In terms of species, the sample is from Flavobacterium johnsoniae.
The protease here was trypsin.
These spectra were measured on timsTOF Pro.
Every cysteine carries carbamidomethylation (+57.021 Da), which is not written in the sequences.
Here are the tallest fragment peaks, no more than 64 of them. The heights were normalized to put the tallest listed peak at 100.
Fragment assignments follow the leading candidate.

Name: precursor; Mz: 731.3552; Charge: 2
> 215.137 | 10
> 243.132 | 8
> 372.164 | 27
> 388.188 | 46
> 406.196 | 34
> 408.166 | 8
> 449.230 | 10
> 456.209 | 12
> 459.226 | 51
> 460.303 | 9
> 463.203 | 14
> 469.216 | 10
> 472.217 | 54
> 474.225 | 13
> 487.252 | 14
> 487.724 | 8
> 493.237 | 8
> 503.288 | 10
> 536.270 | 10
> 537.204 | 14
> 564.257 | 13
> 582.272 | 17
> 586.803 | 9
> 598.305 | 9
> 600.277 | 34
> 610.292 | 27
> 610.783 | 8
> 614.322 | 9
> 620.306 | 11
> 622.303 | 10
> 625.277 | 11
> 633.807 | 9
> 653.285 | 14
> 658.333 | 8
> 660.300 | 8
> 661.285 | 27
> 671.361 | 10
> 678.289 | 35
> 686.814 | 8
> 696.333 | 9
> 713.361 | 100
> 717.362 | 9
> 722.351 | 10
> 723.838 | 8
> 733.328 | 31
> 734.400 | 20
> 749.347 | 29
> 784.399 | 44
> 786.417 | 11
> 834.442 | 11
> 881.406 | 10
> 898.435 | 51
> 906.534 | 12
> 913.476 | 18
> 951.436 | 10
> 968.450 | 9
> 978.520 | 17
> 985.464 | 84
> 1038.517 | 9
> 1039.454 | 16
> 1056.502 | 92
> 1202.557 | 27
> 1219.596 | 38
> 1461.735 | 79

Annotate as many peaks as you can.
y_4 = 472.217, y_5 +Q = 600.277, y_6 +L = 713.361, y_7 +A = 784.399, y_8 +N = 898.435, y_9 +S = 985.464, y_9^2 = 493.237, y_10 +A = 1056.502, y_11^2 +Y = 610.292, b_2 +EL = 243.132, b_3 +Y = 406.196, b_5 +AS = 564.257, b_7 +NA = 749.347, y_5-H2O = 582.272, y_6-NH3 = 696.333, y_8-NH3 = 881.406, y_9-NH3 = 968.450, y_10-H2O = 1038.517, y_11-NH3 = 1202.557, b_3-H2O = 388.188, b_4-H2O = 459.226, b_6-H2O = 660.300, b_6-NH3 = 661.285, a_2 = 215.137, a_5 = 536.270, precursor-H2O^2 = 722.351

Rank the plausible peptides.
1. ELYASNALQTTHN, probability 99%

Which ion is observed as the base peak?
For m/z 713.361, the assignment is y_6: the last 6 residues (LQTTHN), charge 1+.

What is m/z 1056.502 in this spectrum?
At m/z 1056.502: y_10, corresponding to the last 10 residues (ASNALQTTHN), charge 1+.

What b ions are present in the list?
b2, b3, b5 and b7.